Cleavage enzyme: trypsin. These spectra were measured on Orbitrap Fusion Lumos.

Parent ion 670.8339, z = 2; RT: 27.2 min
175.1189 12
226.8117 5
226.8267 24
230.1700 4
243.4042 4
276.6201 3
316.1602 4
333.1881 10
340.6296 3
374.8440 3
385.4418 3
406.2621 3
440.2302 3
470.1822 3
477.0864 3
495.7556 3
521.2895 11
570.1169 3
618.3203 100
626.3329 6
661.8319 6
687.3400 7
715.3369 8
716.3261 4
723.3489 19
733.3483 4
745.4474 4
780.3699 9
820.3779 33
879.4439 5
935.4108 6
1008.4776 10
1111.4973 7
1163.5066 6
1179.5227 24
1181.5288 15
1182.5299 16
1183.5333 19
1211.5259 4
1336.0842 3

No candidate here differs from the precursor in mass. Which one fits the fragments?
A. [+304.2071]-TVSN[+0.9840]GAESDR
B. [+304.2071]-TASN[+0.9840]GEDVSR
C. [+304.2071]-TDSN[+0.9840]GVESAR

C.

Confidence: 99%
Ions assigned: 618.3203: y6 | 820.3779: y8 | 723.3489: b4 | 175.1189: y1 | 521.2895: b2 | 333.1881: y3 | 1008.4776: b7 | 780.3699: b5 | 715.3369: y7-H2O | 661.8319: precursor-H2O 2+ | 935.4108: y9 | 879.4439: b6 | 733.3483: y7 | 316.1602: y3-NH3 | 716.3261: y7-NH3 | 406.2621: b1